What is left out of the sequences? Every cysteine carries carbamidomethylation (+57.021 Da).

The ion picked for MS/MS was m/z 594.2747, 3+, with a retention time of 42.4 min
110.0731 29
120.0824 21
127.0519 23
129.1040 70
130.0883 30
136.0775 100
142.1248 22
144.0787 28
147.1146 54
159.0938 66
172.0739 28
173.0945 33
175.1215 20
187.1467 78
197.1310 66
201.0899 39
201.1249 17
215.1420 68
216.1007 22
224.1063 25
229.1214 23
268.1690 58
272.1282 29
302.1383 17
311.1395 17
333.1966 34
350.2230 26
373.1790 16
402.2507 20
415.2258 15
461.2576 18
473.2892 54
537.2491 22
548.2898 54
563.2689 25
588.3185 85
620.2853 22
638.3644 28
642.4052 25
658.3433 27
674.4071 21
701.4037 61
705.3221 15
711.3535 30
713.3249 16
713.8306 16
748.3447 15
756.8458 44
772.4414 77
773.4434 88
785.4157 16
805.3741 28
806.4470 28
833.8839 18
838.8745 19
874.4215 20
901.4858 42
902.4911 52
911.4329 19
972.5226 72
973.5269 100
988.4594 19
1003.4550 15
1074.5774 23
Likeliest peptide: NGPSWNHNYYSGAWK (confidence 0.99)
Mods: none | Calculated mass: 1779.7754 Da | Precursor mass error: +15.1 ppm | Explained intensity: 34% | Bonds covered: 13 of 14 | Protein: Peptidoglycan hydrolase (RAK27_15350, A0AAW9KA68) | Organism: Carnobacterium maltaromaticum | Order not shown by the fragments: G12-A13
Marked peaks:
immonium H: 110.0731
y1-H2O: 129.1040
y1-NH3: 130.0883
immonium Y: 136.0775
a2: 144.0787
y1: 147.1146
immonium W: 159.0938
b2: 172.0739
SGA internal: 216.1007
y2: 333.1966
y4: 461.2576
y13(3+): 537.2491
y5: 548.2898
y9(2+): 563.2689
y10(2+): 620.2853
y6: 711.3535
y11(2+): 713.3249
y11(2+)+i: 713.8306
y12(2+): 756.8458
y13(2+): 805.3741
y14(2+): 833.8839
y7: 874.4215
y8: 988.4594
Likely co-fragmented peptide: LTAEAIDAGGIR/2 at m/z 593.83, with y1 175.1215, b2 215.1420, y4 402.2507, b4 415.2258, y5 473.2892, y6 588.3185, y7 701.4037, y8 772.4414, b8 785.4157, y9 901.4858, y10 972.5226

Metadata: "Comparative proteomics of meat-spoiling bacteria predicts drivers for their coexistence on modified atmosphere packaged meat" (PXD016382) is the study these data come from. Experimental condition: material: bacterial cells; medium: meat simulation medium; time: exponential growth phase. Protease for the digest: trypsin. Instrument used: Q Exactive HF-X. Fragmentation used: HCD.